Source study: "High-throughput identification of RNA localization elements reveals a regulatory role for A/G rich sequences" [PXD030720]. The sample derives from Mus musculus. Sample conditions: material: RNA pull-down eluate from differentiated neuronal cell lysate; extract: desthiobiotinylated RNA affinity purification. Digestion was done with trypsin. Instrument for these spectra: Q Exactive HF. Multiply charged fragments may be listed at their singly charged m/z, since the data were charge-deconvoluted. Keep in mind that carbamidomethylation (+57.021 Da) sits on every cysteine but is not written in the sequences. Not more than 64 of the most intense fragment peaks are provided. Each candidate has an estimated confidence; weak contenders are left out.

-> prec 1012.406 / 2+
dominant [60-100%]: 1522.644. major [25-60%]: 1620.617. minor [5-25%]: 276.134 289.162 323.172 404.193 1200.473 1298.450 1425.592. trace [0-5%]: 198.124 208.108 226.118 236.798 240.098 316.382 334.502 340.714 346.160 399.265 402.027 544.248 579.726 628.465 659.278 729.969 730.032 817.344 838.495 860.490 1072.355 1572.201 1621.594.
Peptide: FQQPPQPEGEEDAS(ph)DGGR
Estimated probability: 0.80
Peak identities: 289.162 y3+, 1072.355 y10+, 1298.450 y12+, 276.134 b2+, 404.193 b3+, 1620.617 b14+, 544.248 y6-H3PO4+, 659.278 y7-H3PO4+, 1200.473 y12-H3PO4+, 1425.592 y14-H3PO4+, 1522.644 b14-H3PO4+, 198.124 int QP-CO, 226.118 int QP, 323.172 int QPP